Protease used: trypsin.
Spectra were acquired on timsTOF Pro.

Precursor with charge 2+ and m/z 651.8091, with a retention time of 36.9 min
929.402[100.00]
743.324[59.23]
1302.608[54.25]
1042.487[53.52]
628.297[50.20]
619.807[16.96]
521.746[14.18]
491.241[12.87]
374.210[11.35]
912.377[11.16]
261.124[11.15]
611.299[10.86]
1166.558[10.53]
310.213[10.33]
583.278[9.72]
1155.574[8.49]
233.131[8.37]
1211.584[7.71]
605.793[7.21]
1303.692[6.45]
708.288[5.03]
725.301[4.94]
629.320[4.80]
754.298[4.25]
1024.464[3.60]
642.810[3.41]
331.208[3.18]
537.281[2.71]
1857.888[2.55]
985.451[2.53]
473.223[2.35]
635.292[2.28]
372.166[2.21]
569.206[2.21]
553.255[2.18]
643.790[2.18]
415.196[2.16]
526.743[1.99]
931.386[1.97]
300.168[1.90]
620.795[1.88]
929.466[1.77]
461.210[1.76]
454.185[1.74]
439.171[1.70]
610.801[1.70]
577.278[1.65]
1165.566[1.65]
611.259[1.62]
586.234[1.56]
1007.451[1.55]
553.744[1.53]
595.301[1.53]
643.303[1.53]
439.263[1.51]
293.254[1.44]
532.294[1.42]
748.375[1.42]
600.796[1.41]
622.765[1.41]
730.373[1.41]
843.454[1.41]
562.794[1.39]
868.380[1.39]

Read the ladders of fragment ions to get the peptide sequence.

For the precursor at m/z 651.8091 in charge state 2+, the neutral mass is 1301.604 Da.

Starting from water plus a proton (19.018), the y series reads from the C-terminus:
y? 331.208: +312.190 = tentatively R + R
y? 491.241: +160.033 = C(+57.02)
y? 628.297: +137.056 = H
y? 743.324: +115.027 = D
y? 929.402: +186.078 = W
y? 1042.487: +113.085 = L/I
y? 1155.574: +113.087 = L/I
Interval from the last y ion to the full peptide (MH+): 147.04 = M(+15.99)

The b ladder begins at 1.007 (a proton) and is read from the N-terminus:
b2 261.124: +260.117 = maybe L/I + M(+15.99), or P + Y; order not shown
b3 374.210: +113.086 = L/I

From these steps alone: M(ox)LLWDHC(cam)(312.190 Da). Leu and Ile weigh the same, so both are written L.

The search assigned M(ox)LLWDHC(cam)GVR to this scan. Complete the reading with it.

312.190 = GVR (calculated 312.191)
The whole peptide comes to 1301.601 Da, against 1301.604 measured.

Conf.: very strong
Explained peaks: 233.131 a2, 261.124 b2, 300.168 int. LW, 310.213 b3-CH4SO, 331.208 y3, 372.166 y6++, 374.210 b3, 415.196 int. LWD, 439.171 int. WDH, 454.185 int. HC(cam)GV, 491.241 y4, 521.746 y8++, 619.807 precursor-CH4SO++, 628.297 y5, 743.324 y6, 748.375 b6-CH4SO, 912.377 y7-NH3, 929.402 y7, 1042.487 y8, 1155.574 y9, 1302.608 precursor